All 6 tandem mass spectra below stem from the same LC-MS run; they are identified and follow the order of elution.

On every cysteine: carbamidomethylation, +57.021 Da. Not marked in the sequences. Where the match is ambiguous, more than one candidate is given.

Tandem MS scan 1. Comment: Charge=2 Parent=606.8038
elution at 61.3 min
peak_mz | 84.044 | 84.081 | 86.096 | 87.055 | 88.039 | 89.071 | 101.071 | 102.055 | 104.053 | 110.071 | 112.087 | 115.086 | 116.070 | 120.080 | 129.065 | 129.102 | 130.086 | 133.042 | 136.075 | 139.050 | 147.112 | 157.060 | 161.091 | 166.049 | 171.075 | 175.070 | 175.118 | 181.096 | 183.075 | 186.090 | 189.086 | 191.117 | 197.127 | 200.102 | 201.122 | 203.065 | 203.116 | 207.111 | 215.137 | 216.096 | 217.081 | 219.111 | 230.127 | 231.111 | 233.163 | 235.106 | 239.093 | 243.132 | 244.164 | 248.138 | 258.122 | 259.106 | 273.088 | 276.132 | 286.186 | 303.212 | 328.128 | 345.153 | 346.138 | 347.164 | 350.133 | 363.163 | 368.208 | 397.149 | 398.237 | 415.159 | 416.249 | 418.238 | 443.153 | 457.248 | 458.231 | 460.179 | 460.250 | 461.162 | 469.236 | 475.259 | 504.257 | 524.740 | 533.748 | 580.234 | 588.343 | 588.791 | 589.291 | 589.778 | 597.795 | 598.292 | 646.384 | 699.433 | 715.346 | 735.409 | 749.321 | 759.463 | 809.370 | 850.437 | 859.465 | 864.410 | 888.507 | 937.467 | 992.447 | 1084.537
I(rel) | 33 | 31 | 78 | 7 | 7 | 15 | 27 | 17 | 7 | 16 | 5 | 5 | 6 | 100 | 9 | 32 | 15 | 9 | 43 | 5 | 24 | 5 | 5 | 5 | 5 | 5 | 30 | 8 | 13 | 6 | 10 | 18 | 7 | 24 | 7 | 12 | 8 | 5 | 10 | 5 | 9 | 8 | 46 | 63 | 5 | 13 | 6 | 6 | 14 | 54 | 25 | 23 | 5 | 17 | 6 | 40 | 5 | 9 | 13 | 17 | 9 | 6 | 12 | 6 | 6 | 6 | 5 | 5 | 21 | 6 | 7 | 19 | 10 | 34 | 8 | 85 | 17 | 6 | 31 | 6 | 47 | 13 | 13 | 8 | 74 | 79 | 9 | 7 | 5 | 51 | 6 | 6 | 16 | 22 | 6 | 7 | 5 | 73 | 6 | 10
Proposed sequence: QFSDFLGDRK, confident, 99%
PTMs: none; Formula: C54H81N15O17; Theoretical neutral mass: 1211.5935 Da
Peak annotations: 84.044 (immonium Q-NH3) | 84.081 (immonium K-NH3) | 86.096 (immonium L/I) | 88.039 (immonium D) | 101.071 (a1+) | 112.087 (immonium R-NH3) | 120.080 (immonium F) | 129.102 (y1-H2O+) | 130.086 (y1-NH3+) | 147.112 (y1+) | 175.070 (internal SD-CO) | 203.065 (internal SD) | 207.111 (internal FS-CO) | 235.106 (internal FS) | 248.138 (a2+) | 258.122 (b2-H2O+) | 259.106 (b2-NH3+) | 276.132 (b2+) | 286.186 (y2-NH3+) | 303.212 (y2+) | 345.153 (b3-H2O+) | 346.138 (b3-NH3+) | 350.133 (internal FSD) | 363.163 (b3+) | 368.208 (y6++) | 418.238 (y3+) | 457.248 (y4-H2O+) | 458.231 (y4-NH3+) | 460.179 (b4-H2O+) | 461.162 (b4-NH3+) | 469.236 (y8++) | 475.259 (y4+) | 524.740 (b9-H2O++) | 533.748 (b9++) | 588.343 (y5+) | 597.795 (prec-H2O++) | 598.292 (prec-NH3++) | 735.409 (y6+) | 850.437 (y7+) | 937.467 (y8+) | 1084.537 (y9+)

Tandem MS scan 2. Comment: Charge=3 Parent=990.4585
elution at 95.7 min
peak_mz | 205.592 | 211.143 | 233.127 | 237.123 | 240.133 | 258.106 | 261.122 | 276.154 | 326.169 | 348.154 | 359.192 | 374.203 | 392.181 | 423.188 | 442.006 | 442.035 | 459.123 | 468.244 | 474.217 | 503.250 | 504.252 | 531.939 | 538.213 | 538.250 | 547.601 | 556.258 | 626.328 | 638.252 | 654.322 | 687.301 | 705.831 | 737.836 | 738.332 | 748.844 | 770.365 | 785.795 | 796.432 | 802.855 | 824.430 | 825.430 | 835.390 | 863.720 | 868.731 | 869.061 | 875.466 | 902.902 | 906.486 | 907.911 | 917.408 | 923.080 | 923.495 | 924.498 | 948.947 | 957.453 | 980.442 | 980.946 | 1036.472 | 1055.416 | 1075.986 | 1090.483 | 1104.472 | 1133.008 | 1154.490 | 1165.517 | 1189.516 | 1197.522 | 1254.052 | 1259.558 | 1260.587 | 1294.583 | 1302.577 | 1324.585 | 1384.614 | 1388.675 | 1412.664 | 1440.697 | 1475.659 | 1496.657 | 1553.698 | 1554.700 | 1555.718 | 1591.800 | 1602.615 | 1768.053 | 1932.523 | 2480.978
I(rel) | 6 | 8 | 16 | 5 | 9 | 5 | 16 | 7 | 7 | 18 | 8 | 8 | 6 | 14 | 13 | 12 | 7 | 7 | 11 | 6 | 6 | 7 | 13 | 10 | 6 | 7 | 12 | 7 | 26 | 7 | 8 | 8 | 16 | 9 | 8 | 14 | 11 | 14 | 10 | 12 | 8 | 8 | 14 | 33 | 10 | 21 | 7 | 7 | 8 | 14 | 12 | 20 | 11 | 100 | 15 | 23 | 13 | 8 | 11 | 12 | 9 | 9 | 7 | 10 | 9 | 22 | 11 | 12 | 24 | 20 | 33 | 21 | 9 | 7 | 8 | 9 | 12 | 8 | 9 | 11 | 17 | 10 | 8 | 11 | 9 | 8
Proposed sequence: TTYPIDETMIHNGPPHESNFGYSYAK, probable, 90%
PTMs: none; Formula: C133H189N33O43S; Theoretical neutral mass: 2968.3338 Da
Peak annotations: 348.154 (b3-H2O+) | 468.244 (y4+) | 748.844 (y13++) | 835.390 (y7+) | 868.731 (y23+++) | 869.061 (y23+++ isotope) | 902.902 (b16++) | 923.080 (y24+++) | 1036.472 (y9+) | 1133.008 (b20-NH3++) | 1165.517 (y10+) | 1197.522 (y21++) | 1254.052 (y22++) | 1302.577 (y11+) | 1496.657 (y13+) | 1553.698 (y14+) | 1554.700 (y14+ isotope)
Likely co-fragmented peptide: YPIEHGIITNWDDM[Oxidation]EK (2+), giving 261.122 (b2+) | 276.154 (y2+) | 374.203 (b3+) | 423.188 (y3+) | 503.250 (b4+) | 538.213 (y4+) | 923.495 (b8+)

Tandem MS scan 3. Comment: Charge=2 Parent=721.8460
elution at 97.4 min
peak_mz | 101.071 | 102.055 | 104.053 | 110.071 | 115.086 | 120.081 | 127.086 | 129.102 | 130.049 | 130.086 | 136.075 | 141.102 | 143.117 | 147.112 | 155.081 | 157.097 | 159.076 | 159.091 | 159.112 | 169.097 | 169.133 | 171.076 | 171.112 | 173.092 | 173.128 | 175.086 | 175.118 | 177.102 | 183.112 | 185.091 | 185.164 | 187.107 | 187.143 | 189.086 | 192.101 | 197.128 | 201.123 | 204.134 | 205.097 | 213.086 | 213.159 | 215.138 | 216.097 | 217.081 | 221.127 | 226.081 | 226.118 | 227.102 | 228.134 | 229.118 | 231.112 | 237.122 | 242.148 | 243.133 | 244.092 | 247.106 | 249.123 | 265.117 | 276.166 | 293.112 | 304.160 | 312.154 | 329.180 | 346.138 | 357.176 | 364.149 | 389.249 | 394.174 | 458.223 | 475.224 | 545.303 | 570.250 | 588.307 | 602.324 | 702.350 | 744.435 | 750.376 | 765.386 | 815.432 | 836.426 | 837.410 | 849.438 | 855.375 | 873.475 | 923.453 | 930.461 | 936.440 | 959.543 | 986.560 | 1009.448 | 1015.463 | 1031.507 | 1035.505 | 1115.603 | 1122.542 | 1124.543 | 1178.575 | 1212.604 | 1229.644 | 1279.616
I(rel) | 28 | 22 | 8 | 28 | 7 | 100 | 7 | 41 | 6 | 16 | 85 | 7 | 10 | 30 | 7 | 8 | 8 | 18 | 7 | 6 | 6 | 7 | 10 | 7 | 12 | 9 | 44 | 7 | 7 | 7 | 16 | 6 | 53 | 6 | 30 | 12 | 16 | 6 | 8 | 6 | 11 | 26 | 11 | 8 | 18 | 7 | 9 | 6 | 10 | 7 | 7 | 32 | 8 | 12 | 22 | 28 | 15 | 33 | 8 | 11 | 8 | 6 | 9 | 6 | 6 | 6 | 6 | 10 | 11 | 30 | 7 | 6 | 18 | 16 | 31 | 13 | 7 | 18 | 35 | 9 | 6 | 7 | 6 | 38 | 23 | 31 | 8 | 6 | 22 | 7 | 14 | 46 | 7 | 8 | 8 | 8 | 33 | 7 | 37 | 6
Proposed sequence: YTFTDLNLGNER, confident, 99%
PTMs: none; Formula: C63H95N17O22; Theoretical neutral mass: 1441.6838 Da
Peak annotations: 102.055 (immonium E) | 120.081 (immonium F) | 136.075 (immonium Y) | 175.118 (y1+) | 237.122 (a2+) | 247.106 (b2-H2O+) | 265.117 (b2+) | 304.160 (y2+) | 346.138 (internal FTD-H2O) | 364.149 (internal FTD) | 394.174 (b3-H2O+) | 475.224 (y4+) | 588.307 (y5+) | 702.350 (y6+) | 815.432 (y7+) | 930.461 (y8+) | 1031.507 (y9+) | 1178.575 (y10+) | 1279.616 (y11+)
Likely co-fragmented peptide: TINEIENQILTR (2+), giving 215.138 (b2+) | 276.166 (y2+) | 329.180 (b3+) | 389.249 (y3+) | 458.223 (b4+) | 744.435 (y6+) | 873.475 (y7+) | 986.560 (y8+) | 1115.603 (y9+) | 1229.644 (y10+)

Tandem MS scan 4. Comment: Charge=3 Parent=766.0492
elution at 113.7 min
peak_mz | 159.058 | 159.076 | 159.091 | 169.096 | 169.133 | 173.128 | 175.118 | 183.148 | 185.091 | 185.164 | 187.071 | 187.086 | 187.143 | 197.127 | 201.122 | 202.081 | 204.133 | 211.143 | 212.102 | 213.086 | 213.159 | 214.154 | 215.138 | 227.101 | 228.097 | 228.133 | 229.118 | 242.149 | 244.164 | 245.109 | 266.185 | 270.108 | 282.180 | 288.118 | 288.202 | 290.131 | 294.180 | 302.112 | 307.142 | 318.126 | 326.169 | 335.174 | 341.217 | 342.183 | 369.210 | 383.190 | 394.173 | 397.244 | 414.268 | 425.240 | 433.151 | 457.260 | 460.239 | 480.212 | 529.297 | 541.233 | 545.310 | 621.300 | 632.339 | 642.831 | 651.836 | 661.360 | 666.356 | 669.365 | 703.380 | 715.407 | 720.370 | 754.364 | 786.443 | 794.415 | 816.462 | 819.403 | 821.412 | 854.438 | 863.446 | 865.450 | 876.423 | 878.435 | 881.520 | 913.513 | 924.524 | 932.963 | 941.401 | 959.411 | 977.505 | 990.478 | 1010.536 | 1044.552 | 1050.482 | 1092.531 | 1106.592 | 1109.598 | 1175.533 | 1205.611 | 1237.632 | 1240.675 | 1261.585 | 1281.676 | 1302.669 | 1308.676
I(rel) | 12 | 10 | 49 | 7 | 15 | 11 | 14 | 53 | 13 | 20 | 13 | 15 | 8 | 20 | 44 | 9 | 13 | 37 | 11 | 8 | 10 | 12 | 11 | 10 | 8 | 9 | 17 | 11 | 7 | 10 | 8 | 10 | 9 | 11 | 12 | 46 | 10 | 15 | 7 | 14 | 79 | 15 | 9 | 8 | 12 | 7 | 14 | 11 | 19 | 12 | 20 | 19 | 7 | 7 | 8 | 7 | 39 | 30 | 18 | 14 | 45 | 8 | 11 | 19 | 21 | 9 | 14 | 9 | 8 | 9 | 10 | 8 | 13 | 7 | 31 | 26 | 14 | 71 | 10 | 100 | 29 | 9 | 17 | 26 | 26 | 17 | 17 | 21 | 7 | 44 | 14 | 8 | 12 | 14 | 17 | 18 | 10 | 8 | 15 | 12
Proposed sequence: SSAGGAGAAGASGGPPVMPLASPLMGK, probable, 90%
PTMs: none; Formula: C97H162N28O32S2; Theoretical neutral mass: 2295.1351 Da
Peak annotations: 204.133 (y2+) | 228.097 (b3-H2O+) | 335.174 (y3+) | 457.260 (y9++) | 541.233 (b8-H2O+) | 545.310 (y5+) | 632.339 (y6+) | 669.365 (y13++) | 703.380 (y7+) | 816.462 (y8+) | 913.513 (y9+) | 941.401 (b14-H2O+) | 959.411 (b14+) | 1044.552 (y10+) | 1240.675 (y12+)
Likely co-fragmented peptide: DLPLDVGTVGGLSCK (2+), giving 229.118 (b2+) | 307.142 (y2+) | 326.169 (b3+) | 394.173 (y3+) | 621.300 (y6+) | 720.370 (y7+) | 821.412 (y8+) | 878.435 (y9+) | 977.505 (y10+) | 1092.531 (y11+) | 1205.611 (y12+) | 1302.669 (y13+)

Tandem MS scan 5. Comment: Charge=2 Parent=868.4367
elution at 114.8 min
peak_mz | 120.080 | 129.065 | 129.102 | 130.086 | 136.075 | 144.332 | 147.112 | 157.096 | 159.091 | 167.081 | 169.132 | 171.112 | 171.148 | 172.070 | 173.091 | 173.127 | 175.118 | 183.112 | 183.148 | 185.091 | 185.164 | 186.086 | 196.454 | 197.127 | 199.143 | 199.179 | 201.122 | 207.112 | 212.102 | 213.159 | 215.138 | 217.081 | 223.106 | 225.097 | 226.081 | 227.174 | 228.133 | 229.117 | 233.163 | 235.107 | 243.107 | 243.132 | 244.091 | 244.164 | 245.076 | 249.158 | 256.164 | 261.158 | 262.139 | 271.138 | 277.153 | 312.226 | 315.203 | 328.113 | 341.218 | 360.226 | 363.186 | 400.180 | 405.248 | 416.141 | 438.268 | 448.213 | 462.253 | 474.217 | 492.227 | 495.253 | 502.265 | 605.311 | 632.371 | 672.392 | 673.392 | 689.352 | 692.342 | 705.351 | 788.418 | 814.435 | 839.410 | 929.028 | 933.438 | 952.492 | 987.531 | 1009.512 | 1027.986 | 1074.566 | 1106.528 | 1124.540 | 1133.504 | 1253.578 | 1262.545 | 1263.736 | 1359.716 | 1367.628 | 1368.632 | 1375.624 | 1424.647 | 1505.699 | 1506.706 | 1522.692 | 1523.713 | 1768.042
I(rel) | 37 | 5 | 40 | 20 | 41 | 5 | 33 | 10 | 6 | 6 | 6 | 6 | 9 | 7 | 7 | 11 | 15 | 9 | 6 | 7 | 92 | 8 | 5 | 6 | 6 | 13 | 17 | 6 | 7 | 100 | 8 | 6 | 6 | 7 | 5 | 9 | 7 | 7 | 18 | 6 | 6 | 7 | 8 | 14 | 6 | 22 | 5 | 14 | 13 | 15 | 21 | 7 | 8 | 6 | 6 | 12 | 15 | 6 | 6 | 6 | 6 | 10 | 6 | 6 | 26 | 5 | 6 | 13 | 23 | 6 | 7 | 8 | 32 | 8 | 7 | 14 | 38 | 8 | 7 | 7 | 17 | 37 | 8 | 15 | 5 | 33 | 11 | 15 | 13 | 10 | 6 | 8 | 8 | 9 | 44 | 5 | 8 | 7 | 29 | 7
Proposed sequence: IVVGNEDGLFSIETDK, probable, 90%
PTMs: none; Formula: C76H122N18O28; Theoretical neutral mass: 1734.8676 Da
Peak annotations: 120.080 (immonium F) | 129.102 (y1-H2O+) | 130.086 (y1-NH3+) | 147.112 (y1+) | 157.096 (internal VG) | 171.112 (internal GL) | 171.148 (internal VV-CO) | 172.070 (internal GN) | 173.127 (internal SI-CO) | 183.112 (internal SI-H2O) | 185.164 (a2+) | 199.143 (internal VV) | 201.122 (internal SI) | 207.112 (internal FS-CO) | 213.159 (b2+) | 215.138 (internal IE-CO) | 217.081 (internal TD) | 226.081 (internal NE-H2O) | 233.163 (internal LF-CO) | 235.107 (internal FS) | 243.132 (internal IE) | 244.091 (internal NE) | 245.076 (internal ED) | 256.164 (internal VVG) | 261.158 (internal LF) | 262.139 (y2+) | 271.138 (internal VGN) | 312.226 (b3+) | 363.186 (y3+) | 400.180 (internal VGNE) | 416.141 (internal GNED) | 474.217 (y4-H2O+) | 492.227 (y4+) | 605.311 (y5+) | 692.342 (y6+) | 839.410 (y7+) | 952.492 (y8+) | 1009.512 (y9+) | 1106.528 (y10-H2O+) | 1124.540 (y10+) | 1253.578 (y11+) | 1367.628 (y12+) | 1368.632 (y12+ isotope) | 1424.647 (y13+) | 1505.699 (y14-H2O+) | 1506.706 (y14-H2O+ isotope) | 1523.713 (y14+)

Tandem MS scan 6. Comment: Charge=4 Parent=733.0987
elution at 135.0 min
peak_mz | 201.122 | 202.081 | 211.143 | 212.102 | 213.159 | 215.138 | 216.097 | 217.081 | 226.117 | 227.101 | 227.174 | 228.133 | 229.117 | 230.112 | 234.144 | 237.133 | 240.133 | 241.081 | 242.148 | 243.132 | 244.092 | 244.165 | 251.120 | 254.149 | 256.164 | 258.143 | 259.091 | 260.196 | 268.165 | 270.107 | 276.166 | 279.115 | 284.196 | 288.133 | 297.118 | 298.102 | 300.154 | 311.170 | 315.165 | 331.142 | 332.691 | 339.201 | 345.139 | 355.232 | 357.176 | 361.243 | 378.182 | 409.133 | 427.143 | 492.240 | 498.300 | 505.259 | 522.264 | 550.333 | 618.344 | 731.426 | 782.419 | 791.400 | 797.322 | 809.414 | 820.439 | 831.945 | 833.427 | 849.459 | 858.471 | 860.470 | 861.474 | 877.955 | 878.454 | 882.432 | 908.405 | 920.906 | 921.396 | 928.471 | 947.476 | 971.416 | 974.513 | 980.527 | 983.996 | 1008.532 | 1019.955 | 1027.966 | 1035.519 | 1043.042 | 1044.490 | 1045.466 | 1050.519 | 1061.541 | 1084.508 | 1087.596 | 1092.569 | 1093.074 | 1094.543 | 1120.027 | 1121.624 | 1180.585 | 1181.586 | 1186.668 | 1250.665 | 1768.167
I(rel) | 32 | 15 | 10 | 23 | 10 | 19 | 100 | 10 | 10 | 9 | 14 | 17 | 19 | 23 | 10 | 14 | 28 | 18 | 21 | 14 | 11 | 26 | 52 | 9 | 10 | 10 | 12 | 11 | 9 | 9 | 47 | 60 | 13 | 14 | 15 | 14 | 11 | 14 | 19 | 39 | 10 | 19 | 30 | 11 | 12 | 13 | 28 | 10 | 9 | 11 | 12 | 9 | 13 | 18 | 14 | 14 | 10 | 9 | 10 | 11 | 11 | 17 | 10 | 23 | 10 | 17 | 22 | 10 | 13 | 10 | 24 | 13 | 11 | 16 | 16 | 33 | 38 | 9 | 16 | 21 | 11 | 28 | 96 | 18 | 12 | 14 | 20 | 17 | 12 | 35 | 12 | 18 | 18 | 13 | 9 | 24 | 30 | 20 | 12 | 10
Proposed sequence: SQVAFSAALLTNEQWTHHGPFDTDTR, probable, 90%
PTMs: none; Formula: C129H189N37O42; Theoretical neutral mass: 2928.3791 Da
Peak annotations: 216.097 (b2+) | 276.166 (y2+) | 315.165 (b3+) | 492.240 (y4+) | 908.405 (y8+) | 920.906 (y15++) | 971.416 (y16++) | 1027.966 (y17++) | 1045.466 (y9+) | 1084.508 (y18++) | 1120.027 (y19++)

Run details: Derived from Sparus aurata. Sample conditions: material: skin mucus; treatment: hypoxia. Peptides were generated by digestion with trypsin. These spectra were measured on Q Exactive.